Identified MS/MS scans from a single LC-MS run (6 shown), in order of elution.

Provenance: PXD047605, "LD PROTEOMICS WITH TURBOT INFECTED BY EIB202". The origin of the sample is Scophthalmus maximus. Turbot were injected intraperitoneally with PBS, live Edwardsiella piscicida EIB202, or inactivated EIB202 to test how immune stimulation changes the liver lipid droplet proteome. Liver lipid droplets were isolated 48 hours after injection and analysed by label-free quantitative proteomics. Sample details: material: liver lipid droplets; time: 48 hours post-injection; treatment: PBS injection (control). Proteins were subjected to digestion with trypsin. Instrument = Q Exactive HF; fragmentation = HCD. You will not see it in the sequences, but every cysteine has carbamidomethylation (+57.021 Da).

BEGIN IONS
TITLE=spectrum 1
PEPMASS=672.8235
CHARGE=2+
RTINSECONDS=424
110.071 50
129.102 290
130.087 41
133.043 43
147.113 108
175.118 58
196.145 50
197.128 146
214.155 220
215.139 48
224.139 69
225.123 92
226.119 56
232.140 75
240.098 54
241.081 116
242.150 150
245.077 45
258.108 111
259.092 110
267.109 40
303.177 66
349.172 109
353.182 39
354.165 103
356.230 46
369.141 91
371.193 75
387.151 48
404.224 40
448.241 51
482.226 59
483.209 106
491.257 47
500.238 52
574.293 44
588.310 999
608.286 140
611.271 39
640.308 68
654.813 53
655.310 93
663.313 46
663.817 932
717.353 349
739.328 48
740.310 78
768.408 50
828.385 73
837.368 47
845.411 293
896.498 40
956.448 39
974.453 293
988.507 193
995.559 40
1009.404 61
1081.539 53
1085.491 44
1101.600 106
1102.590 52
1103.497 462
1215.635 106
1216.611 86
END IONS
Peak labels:
y1: 175.118
y2: 232.140
y3: 303.177
y4: 404.224
y5: 491.257
y6: 588.310
y7: 717.353
y8: 845.411
y9: 974.453
y10: 1103.497
b2: 242.150
b3: 371.193
b4: 500.238
y8-NH3: 828.385
y9-H2O: 956.448
y10-H2O: 1085.491
b2-H2O: 224.139
b2-NH3: 225.123
b3-H2O: 353.182
b3-NH3: 354.165
b4-H2O: 482.226
b4-NH3: 483.209
b5-NH3: 611.271
b6-H2O: 739.328
b6-NH3: 740.310
b7-NH3: 837.368
a2: 214.155
parent-H2O++: 663.817
EQ-H2O internal: 240.098
EE-H2O internal: 241.081
EQ internal: 258.108
EE internal: 259.092
EEQ-H2O internal: 369.141
EEQ internal: 387.151
Possible identities:
* QLEEQEPSTAGR - 99%
Observed mass: 1343.632 Da
Likely co-fragmented peptide: KNIGGANQIVSDK, charge 2, m/z 672.37; its peaks: y1 147.113, y3 349.172, b3 356.230, y4 448.241, b9 896.498, y10 988.507, b10 995.559, y12 1215.635

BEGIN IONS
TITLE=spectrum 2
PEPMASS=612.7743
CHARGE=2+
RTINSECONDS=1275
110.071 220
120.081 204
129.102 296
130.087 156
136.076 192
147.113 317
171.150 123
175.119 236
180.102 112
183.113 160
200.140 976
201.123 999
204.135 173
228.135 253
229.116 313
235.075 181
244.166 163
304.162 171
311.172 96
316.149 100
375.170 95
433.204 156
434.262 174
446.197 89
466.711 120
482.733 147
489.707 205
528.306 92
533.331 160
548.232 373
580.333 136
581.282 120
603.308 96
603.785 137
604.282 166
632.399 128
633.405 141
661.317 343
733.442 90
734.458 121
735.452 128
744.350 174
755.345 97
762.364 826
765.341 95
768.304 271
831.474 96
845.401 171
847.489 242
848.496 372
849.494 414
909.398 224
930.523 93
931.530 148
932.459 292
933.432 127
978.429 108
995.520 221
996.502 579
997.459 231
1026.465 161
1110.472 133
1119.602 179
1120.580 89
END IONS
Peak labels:
y1: 175.119
y2: 304.162
y3: 433.204
y4: 548.232
y5: 661.317
y6: 762.364
y7: 909.398
b2: 229.116
b3: 316.149
y6-H2O: 744.350
y7-CH4SO: 845.401
y7-H2O++: 446.197
a2: 201.123
Possible identities:
* DLSM(+15.99)TLDEER - 99%
Observed mass: 1223.534 Da
Likely co-fragmented peptide: NLM(+15.99)NTVVSTVK, charge 2, m/z 611.33; its peaks: y1 147.113, b2 228.135, b3 375.170, y4 434.262, y5 533.331, y6 632.399, y7 733.442, y8 847.489

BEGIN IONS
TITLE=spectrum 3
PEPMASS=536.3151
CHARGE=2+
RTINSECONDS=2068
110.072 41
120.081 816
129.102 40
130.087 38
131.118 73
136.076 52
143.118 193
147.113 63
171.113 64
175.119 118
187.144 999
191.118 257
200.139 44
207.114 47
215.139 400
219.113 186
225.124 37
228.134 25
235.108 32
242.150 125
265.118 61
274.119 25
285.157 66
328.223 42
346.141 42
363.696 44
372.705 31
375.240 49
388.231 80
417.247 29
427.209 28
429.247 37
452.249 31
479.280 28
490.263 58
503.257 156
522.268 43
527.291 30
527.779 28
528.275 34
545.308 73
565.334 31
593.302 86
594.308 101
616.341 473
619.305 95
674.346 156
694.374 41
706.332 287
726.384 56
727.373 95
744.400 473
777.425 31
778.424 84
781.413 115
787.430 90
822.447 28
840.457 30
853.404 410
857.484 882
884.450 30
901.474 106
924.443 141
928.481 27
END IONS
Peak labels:
y1: 175.119
y3: 388.231
y4: 503.257
y5: 616.341
y6: 744.400
y6++: 372.705
y7: 857.484
y7++: 429.247
b2: 215.139
b3: 328.223
y6-H2O: 726.384
y6-NH3: 727.373
y6-H2O++: 363.696
y7-NH3: 840.457
b7-NH3: 781.413
a2: 187.144
LQ internal: 242.150
Possible identities:
* TILQLDNVR - 90%
Observed mass: 1070.616 Da
Likely co-fragmented peptide: GLNLEQLER, charge 2, m/z 536.29; its peaks: b2 171.113, b3 285.157, y3 417.247, y4 545.308, y5 674.346, y6 787.430, y7 901.474

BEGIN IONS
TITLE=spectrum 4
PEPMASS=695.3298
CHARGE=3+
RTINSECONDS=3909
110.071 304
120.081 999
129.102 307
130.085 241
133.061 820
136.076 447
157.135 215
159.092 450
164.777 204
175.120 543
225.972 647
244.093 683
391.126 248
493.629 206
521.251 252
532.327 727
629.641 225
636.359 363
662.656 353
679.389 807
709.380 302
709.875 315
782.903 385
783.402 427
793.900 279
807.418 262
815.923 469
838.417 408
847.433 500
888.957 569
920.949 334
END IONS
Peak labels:
y1: 175.120
y4: 532.327
y5: 679.389
y11++: 709.380
y12++: 782.903
y13++: 847.433
y14++: 920.949
b2: 244.093
b3: 391.126
y13-H2O++: 838.417
H immonium: 110.071
F immonium: 120.081
y11++ isotope: 709.875
y12++ isotope: 783.402
Possible identities:
* DQM(+15.99)EFM(+15.99)LQNHVFPLFR - 90%
Observed mass: 2082.968 Da

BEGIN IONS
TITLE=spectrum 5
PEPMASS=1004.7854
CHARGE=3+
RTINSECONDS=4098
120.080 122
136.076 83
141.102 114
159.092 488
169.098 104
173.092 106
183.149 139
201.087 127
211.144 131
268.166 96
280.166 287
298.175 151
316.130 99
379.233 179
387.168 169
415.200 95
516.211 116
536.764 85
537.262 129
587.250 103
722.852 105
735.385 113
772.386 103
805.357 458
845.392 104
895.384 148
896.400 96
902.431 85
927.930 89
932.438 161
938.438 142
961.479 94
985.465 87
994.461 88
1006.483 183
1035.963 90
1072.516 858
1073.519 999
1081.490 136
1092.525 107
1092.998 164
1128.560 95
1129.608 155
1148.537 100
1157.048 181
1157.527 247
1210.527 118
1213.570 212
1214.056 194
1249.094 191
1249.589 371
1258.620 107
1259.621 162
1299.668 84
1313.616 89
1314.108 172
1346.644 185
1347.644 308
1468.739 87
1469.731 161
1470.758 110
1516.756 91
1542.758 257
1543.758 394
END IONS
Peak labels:
y7: 895.384
y8: 994.461
y9: 1081.490
y10: 1210.527
y15++: 927.930
y17++: 1035.963
y18++: 1092.525
y19++: 1157.048
y20++: 1213.570
y21++: 1249.094
y22++: 1313.616
b2: 201.087
b3: 387.168
b4: 516.211
b5: 587.250
b14++: 845.392
y11-CH4SO: 1259.621
y19-NH3++: 1148.537
a2: 173.092
W immonium: 159.092
y21++ isotope: 1249.589
y22++ isotope: 1314.108
Possible identities:
* AEWEALELTDHHWALESVEEDLM(+15.99)SR - 90%
Observed mass: 3011.334 Da
Likely co-fragmented peptide: IWDPATDRYEVPVPLSVPAVPETDESK, charge 3, m/z 1004.17; its peaks: b3 415.200, y7 805.357, y10 1072.516, y12 1258.620, b11 1346.644, b13 1542.758

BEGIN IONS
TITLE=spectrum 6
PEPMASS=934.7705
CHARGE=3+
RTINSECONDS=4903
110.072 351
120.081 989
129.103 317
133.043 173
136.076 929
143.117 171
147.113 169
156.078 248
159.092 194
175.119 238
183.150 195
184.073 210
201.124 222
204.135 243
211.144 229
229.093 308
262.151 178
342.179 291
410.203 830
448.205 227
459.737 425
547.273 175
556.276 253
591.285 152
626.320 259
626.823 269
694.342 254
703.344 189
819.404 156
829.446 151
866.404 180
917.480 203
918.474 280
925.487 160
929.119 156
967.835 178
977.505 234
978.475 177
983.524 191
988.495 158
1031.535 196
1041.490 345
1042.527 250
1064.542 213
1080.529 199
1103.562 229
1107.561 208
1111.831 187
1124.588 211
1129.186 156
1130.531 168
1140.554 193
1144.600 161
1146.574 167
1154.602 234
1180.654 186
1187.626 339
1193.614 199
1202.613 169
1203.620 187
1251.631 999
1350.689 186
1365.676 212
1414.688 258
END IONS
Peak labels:
y1: 147.113
y2: 204.135
y4: 448.205
y5: 547.273
y6: 694.342
y9: 1041.490
y11: 1251.631
y11++: 626.320
y12: 1414.688
b2: 229.093
b3: 342.179
b5: 556.276
b6: 703.344
b7: 866.404
y1-H2O: 129.103
y11-CH4SO: 1187.626
y12-CH4SO: 1350.689
F immonium: 120.081
C(cam) immonium: 133.043
Y immonium: 136.076
y11++ isotope: 626.823
Possible identities:
* NNIDVFYFSCQYPISM(+15.99)LFVEDGK - 90%
Observed mass: 2801.290 Da